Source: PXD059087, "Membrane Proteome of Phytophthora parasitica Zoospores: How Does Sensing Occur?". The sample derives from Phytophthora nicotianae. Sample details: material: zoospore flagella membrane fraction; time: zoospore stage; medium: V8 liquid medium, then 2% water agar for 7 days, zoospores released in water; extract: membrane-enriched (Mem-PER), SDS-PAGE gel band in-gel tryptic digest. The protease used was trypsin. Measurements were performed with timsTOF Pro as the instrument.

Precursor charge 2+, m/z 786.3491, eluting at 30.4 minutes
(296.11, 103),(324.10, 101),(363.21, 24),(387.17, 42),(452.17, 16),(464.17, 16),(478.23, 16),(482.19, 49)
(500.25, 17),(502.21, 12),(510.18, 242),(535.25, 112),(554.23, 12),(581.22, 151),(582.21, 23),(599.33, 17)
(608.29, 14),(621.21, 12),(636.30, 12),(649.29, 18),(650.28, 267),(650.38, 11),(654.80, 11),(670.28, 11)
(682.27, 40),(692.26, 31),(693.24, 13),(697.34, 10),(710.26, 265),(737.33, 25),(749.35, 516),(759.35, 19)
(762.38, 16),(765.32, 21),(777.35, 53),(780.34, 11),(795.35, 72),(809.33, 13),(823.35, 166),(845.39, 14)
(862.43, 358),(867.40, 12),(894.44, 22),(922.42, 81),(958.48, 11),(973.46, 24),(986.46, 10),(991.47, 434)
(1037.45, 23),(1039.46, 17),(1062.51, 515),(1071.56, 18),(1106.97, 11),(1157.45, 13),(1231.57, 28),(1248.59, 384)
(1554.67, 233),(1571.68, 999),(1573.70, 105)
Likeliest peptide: C[Carbamidomethyl]YWAEIVDGDTSR (prob. 0.99)
Mods: carbamidomethylation on C1
Theoretical neutral mass: 1570.6722 Da
Explained intensity: 86%
Observed mass: 1570.684 Da
Order not fixed by the main ion series: C1-Y2, D10-R13
Annotated peaks: y_4 478.23, y_5 535.25, y_6 650.28, y_7 749.35, y_8 862.43, y_9 991.47, y_10 1062.51, y_11 1248.59, b_2 324.10, b_3 510.18, b_4 581.22, b_5 710.26, b_6 823.35, b_7 922.42, b_8 1037.45, y_9-H2O 973.46, y_11-NH3 1231.57, b_5-H2O 692.26, a_2 296.11, a_3 482.19, a_5 682.27, a_6 795.35, parent-H2O++ 777.35, parent 1571.68, internal WAE 387.17, internal WAEI 500.25